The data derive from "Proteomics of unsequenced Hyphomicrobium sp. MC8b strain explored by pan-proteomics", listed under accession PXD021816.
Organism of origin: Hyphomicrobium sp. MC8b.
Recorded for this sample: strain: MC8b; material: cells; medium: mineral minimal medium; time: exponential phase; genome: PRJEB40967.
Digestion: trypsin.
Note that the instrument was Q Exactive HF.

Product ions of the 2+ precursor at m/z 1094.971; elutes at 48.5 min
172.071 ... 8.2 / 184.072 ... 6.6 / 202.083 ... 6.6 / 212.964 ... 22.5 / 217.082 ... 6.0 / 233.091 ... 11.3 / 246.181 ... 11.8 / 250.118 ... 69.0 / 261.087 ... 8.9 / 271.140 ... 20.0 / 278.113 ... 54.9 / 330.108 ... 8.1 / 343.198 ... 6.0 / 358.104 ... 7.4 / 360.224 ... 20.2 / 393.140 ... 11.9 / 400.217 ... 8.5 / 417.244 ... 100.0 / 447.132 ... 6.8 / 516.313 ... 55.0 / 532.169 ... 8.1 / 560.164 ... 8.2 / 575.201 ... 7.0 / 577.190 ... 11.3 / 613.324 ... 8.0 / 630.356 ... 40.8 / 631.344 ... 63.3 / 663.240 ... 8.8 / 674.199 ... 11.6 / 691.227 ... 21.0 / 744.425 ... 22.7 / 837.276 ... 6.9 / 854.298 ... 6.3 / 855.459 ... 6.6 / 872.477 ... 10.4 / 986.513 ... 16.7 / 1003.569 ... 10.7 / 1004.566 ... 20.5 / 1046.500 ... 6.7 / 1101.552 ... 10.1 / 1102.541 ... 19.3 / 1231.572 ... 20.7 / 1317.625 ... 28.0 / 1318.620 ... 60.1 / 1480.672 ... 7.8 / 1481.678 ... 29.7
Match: NYDSNNYSEDDQIN(+0.98)VGNVK, high
Mods: deamidation on N14 | Monoisotopic mass: 2187.9192 Da | Share of listed intensity explained: 73% | Neutral mass: 2187.927 Da | Residues the ladder does not order: N1-Y2, S4-N6, V18-K19
What each peak is:
| m/z | ion |
|---|---|
| 172.07 | internal GN |
| 184.07 | internal SN-H2O |
| 202.08 | internal SN |
| 217.08 | internal SE |
| 246.18 | y2 |
| 250.12 | a2 |
| 261.09 | b2-NH3 |
| 271.14 | internal VGN |
| 278.11 | b2 |
| 343.20 | y3-NH3 |
| 360.22 | y3 |
| 393.14 | b3 |
| 400.22 | y4-NH3 |
| 417.24 | y4 |
| 447.13 | internal SEDD |
| 516.31 | y5 |
| 577.19 | b5-NH3 |
| 631.34 | y6 |
| 691.23 | b6-NH3 |
| 744.43 | y7 |
| 854.30 | b7-NH3 |
| 855.46 | y8-NH3 |
| 872.48 | y8 |
| 1102.54 | y10 |
| 1231.57 | y11 |
| 1318.62 | y12 |
| 1481.68 | y13 |